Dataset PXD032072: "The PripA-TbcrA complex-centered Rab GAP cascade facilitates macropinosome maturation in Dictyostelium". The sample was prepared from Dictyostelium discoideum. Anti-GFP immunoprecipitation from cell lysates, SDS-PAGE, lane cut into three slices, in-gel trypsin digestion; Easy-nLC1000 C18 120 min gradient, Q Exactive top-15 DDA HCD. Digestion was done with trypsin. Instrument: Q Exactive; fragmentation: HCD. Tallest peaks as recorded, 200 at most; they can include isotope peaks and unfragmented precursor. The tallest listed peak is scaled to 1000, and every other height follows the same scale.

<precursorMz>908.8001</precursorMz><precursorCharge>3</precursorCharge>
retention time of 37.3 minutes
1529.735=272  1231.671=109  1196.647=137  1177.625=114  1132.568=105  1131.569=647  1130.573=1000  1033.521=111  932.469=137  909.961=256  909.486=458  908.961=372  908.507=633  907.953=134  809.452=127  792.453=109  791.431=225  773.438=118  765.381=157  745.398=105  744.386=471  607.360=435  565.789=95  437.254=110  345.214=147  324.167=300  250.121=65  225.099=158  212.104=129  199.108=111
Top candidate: SHVLGITTPTSTPNSTPTSTPNSTPTK
Assignment confidence: 0.90
Theoretical neutral mass: 2723.3614 Da; Precursor mass error: +6.3 ppm; Bonds covered: 11 of 26; Protein match: Uncharacterized protein (DDB_G0292650, Q54CW9); Stretches of unproven order: S1-H2, G5-I6, P9-T12, P13-T16, S19-T20, P21-T24, P25-K27
Annotated peaks:
* 1130.57 = y11
* 1131.57 = y11+i
* 744.39 = y7
* 607.36 = b6
* 324.17 = b3
* 1529.74 = y15
* 791.43 = b8-18
* 225.10 = b2
* 765.38 = y15^2
* 345.21 = y3
* 932.47 = y9
* 212.10 = int. PN
* 809.45 = b8
* 1177.63 = b12-18
* 199.11 = int. TP
* 1033.52 = y10
* 437.25 = b4
* 1132.57 = y11+2i
* 565.79 = y11^2